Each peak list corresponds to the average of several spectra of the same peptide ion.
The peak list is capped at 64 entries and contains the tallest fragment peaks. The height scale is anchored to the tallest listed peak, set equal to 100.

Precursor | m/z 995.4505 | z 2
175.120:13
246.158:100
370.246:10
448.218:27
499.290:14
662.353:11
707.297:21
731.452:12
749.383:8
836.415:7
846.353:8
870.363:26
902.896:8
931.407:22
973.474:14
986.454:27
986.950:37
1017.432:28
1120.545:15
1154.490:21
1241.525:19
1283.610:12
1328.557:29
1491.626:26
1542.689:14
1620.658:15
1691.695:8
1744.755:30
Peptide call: KGLAEYSSHFYGSDSDAR (0.99)
PTMs: none | Molecular formula: C86H124N24O31 | Monoisotopic mass: 1988.8864 Da | Explained intensity: 98% | Bond coverage: 14 of 17 | Taxon: Escherichia coli | Stretches of unproven order: G12-D14, S15-D16
What each peak is:
175.120:13 <y1>
246.158:100 <y2>
370.246:10 <b4>
448.218:27 <y4>
499.290:14 <b5>
662.353:11 <b6>
707.297:21 <y7>
731.452:12 <unknown>
749.383:8 <b7>
836.415:7 <b8>
846.353:8 <y15++>
870.363:26 <y8>
902.896:8 <y16++>
931.407:22 <y17++>
973.474:14 <b9>
986.454:27 <precursor-H2O++>
986.950:37 <precursor-NH3++>
1017.432:28 <y9>
1120.545:15 <b10>
1154.490:21 <y10>
1241.525:19 <y11>
1283.610:12 <b11>
1328.557:29 <y12>
1491.626:26 <y13>
1542.689:14 <b14>
1620.658:15 <y14>
1691.695:8 <y15>
1744.755:30 <b16>

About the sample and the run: The sample is from Escherichia coli. Fragmentation technique: HCD.